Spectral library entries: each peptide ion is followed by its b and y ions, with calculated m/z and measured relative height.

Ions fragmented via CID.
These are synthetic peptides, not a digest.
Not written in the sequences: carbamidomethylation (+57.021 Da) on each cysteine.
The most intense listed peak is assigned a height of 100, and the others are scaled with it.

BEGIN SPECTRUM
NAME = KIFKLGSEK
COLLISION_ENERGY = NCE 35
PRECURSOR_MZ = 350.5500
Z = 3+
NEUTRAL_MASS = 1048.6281
<121.60, 1> b2^2+, <147.11, 6> y1, <182.10, 1> y3^2+, <195.13, 1> b3^2+, <210.61, 1> y4^2+, <242.19, 1> b2,
<259.18, 1> b4^2+, <267.15, 19> y5^2+, <276.16, 6> y2, <315.72, 3> b5^2+, <331.20, 2> y6^2+, <344.23, 1> b6^2+,
<363.19, 3> y3, <389.25, 4> b3, <404.73, 46> y7^2+, <420.21, 24> y4, <461.27, 100> y8^2+, <517.35, 5> b4,
<533.29, 10> y5, <630.43, 1> b5, <661.39, 6> y6, <687.46, 1> b6, <774.49, 1> b7, <808.46, 1> y7
END SPECTRUM

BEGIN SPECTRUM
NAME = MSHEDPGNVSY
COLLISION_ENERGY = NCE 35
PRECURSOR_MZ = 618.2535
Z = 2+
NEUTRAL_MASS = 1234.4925
<182.08, 6> y1, <269.11, 46> y2, <356.14, 1> b3, <368.18, 9> y3, <377.64, 1> b7^2+, <434.67, 4> b8^2+,
<482.22, 1> y4, <484.20, 32> b9^2+, <485.18, 10> b4, <509.22, 1> y9^2+, <527.72, 100> b10^2+, <539.25, 1> y5,
<600.21, 48> b5, <636.30, 31> y6, <697.26, 1> b6, <751.33, 3> y7, <754.28, 2> b7, <868.33, 20> b8,
<880.37, 1> y8, <967.39, 80> b9, <1017.43, 1> y9, <1054.43, 12> b10, <1104.46, 1> y10
END SPECTRUM

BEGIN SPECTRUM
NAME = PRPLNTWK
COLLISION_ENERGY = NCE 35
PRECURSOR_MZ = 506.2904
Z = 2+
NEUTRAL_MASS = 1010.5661
<147.11, 6> y1, <254.16, 48> b2, <331.19, 9> y5^2+, <333.19, 23> y2, <340.20, 4> b6^2+, <351.21, 2> b3,
<433.24, 23> b7^2+, <434.24, 15> y3, <457.76, 13> y7^2+, <464.30, 14> b4, <548.28, 7> y4, <578.34, 23> b5,
<661.37, 38> y5, <679.39, 52> b6, <758.42, 90> y6, <865.47, 100> b7
END SPECTRUM

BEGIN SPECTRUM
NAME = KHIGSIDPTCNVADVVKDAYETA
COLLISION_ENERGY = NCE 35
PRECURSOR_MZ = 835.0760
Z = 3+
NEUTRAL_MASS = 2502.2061
<262.15, 1> b5^2+, <266.16, 1> b2, <320.15, 1> y3, <376.21, 1> b7^2+, <379.25, 2> b3, <399.19, 3> y7^2+,
<436.27, 1> b4, <475.26, 1> b9^2+, <483.21, 2> y4, <498.26, 2> y9^2+, <523.30, 2> b5, <554.25, 1> y5,
<555.27, 4> b10^2+, <591.29, 1> y11^2+, <612.30, 4> b11^2+, <636.38, 3> b6, <640.82, 2> y12^2+, <661.83, 46> b12^2+,
<669.27, 5> y6, <697.35, 36> b13^2+, <697.84, 36> y13^2+, <751.41, 20> b7, <754.86, 23> b14^2+, <777.86, 6> y14^2+,
<797.37, 10> y7, <804.40, 41> b15^2+, <828.38, 1> y15^2+, <848.46, 1> b8, <853.93, 30> b16^2+, <876.91, 7> y16^2+,
<896.44, 11> y8, <917.98, 5> b17^2+, <934.42, 1> y17^2+, <949.51, 1> b9, <975.49, 6> b18^2+, <995.50, 4> y9,
<1011.01, 40> b19^2+, <1034.48, 1> y19^2+, <1062.99, 2> y20^2+, <1092.54, 58> b20^2+, <1109.54, 2> b10, <1110.53, 10> y10,
<1119.53, 2> y21^2+, <1157.06, 100> b21^2+, <1181.57, 12> y11, <1188.06, 1> y22^2+, <1207.59, 2> b22^2+, <1223.58, 1> b11,
<1280.64, 2> y12, <1322.65, 2> b12, <1393.69, 1> b13, <1394.68, 2> y13, <1508.72, 1> b14, <1554.71, 1> y14,
<1607.78, 1> b15, <1706.85, 1> b16, <1752.81, 1> y16
END SPECTRUM

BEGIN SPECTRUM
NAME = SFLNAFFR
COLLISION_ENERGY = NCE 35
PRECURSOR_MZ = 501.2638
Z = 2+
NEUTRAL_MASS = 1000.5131
<175.12, 5> y1, <235.11, 60> b2, <270.65, 1> y4^2+, <322.19, 20> y2, <348.19, 32> b3, <384.21, 28> y6^2+,
<457.75, 5> y7^2+, <462.23, 23> b4, <469.26, 73> y3, <533.27, 15> b5, <540.29, 46> y4, <654.34, 84> y5,
<680.34, 5> b6, <767.42, 100> y6, <827.41, 5> b7, <914.49, 1> y7
END SPECTRUM

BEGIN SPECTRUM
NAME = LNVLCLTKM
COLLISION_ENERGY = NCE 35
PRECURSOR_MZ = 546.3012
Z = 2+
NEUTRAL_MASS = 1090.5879
<228.13, 65> b2, <278.15, 35> y2, <327.20, 64> b3, <379.20, 21> y3, <383.20, 1> y6^2+, <432.74, 7> y7^2+,
<440.29, 36> b4, <471.78, 84> b8^2+, <492.29, 21> y4, <600.32, 40> b5, <652.32, 69> y5, <713.40, 35> b6,
<765.40, 100> y6, <814.45, 89> b7, <864.47, 78> y7, <942.54, 89> b8, <978.51, 11> y8
END SPECTRUM

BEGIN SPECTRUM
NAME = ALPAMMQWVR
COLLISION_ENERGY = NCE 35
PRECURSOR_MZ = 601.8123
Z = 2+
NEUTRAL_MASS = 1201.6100
<175.12, 1> y1, <185.13, 1> b2, <274.19, 1> y2, <282.18, 1> b3, <353.22, 1> b4, <360.19, 1> y5^2+,
<425.71, 1> y6^2+, <460.27, 2> y3, <461.23, 1> y7^2+, <484.26, 2> b5, <509.75, 100> y8^2+, <566.29, 1> y9^2+,
<588.33, 2> y4, <615.30, 1> b6, <719.37, 2> y5, <743.36, 1> b7, <850.41, 2> y6, <921.44, 1> y7,
<929.44, 1> b8, <1018.50, 4> y8, <1028.51, 2> b9
END SPECTRUM

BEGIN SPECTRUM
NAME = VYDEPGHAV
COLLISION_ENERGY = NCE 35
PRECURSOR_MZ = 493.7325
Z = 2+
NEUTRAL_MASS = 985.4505
<189.12, 1> y2, <240.63, 1> y5^2+, <263.14, 31> b2, <305.15, 1> y6^2+, <326.18, 1> y3, <362.67, 2> y7^2+,
<378.17, 15> b3, <383.20, 2> y4, <399.67, 1> b7^2+, <435.19, 10> b8^2+, <444.20, 8> y8^2+, <480.26, 40> y5,
<507.21, 14> b4, <604.26, 1> b5, <609.30, 12> y6, <661.28, 1> b6, <724.33, 100> y7, <798.34, 2> b7,
<869.38, 2> b8, <887.39, 6> y8
END SPECTRUM

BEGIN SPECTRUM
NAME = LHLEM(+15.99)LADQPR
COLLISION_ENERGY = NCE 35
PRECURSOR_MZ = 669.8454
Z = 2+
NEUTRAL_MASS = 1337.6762
<251.15, 47> b2, <272.17, 16> y2, <320.66, 1> b5^2+, <350.19, 1> y6^2+, <364.23, 29> b3, <377.20, 1> b6^2+,
<400.23, 42> y3, <423.71, 1> y7^2+, <470.23, 1> b8^2+, <488.23, 1> y8^2+, <493.28, 12> b4, <515.26, 18> y4,
<534.26, 1> b9^2+, <544.77, 2> y9^2+, <586.29, 25> y5, <613.30, 51> y10^2+, <640.31, 10> b5, <699.38, 15> y6,
<753.40, 15> b6, <824.43, 14> b7, <846.41, 23> y7, <939.46, 40> b8, <975.46, 48> y8, <1067.52, 27> b9,
<1088.54, 100> y9, <1164.57, 3> b10, <1225.60, 1> y10
END SPECTRUM

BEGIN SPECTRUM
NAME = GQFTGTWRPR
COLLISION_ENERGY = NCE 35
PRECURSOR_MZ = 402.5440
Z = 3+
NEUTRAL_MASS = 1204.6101
<136.59, 1> y2^2+, <175.12, 1> y1, <186.09, 11> b2, <214.64, 1> y3^2+, <272.17, 1> y2, <307.68, 1> y4^2+,
<333.16, 2> b3, <358.20, 1> y5^2+, <386.71, 4> y6^2+, <428.27, 1> y3, <434.20, 1> b4, <437.24, 14> y7^2+,
<467.73, 1> b8^2+, <491.22, 1> b5, <510.77, 100> y8^2+, <574.80, 1> y9^2+, <592.27, 1> b6, <614.35, 1> y4,
<715.40, 1> y5
END SPECTRUM